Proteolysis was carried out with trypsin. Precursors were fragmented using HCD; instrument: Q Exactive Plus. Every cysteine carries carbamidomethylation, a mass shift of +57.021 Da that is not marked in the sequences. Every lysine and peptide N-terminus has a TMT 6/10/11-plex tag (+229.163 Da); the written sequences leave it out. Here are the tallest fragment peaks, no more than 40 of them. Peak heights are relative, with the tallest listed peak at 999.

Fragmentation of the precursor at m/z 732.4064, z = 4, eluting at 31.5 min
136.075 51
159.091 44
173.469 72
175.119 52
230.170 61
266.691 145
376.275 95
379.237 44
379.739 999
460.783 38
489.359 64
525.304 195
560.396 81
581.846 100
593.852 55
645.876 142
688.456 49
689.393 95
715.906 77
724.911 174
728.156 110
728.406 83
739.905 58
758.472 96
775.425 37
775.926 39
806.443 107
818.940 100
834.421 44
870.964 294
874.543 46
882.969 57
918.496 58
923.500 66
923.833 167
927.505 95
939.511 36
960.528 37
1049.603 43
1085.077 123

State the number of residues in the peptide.
Residues: 19.

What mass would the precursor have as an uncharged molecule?
The expression (m/z − 1.00728) × 4 evaluates to 2925.596 Da.

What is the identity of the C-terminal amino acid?
It is arginine (R).

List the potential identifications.
DKFAEIQSAYEILSDPEKR
Assignment confidence: 0.99

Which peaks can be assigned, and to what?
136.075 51 imm. Y
159.091 44 ?
173.469 72 ?
175.119 52 y1
230.170 61 tag ion
266.691 145 y2 2+
376.275 95 ?
379.237 44 ?
379.739 999 y4 2+
460.783 38 b4 2+
489.359 64 ?
525.304 195 b5 2+
560.396 81 ?
581.846 100 b6 2+
593.852 55 y8 2+
645.876 142 b7 2+
688.456 49 ?
689.393 95 b8 2+
715.906 77 b9-H2O 2+
724.911 174 b9 2+
728.156 110 precursor-NH3 4+
728.406 83 precursor-NH3 4+ 13C
739.905 58 y10 2+
758.472 96 y4
775.425 37 y11 2+
775.926 39 y11 2+ 13C
806.443 107 b10 2+
818.940 100 y12 2+
834.421 44 ?
870.964 294 b11 2+
874.543 46 ?
882.969 57 y13 2+
918.496 58 b12-H2O 2+
923.500 66 ?
923.833 167 ?
927.505 95 b12 2+
939.511 36 y14 2+
960.528 37 y6
1049.603 43 b5
1085.077 123 b15 2+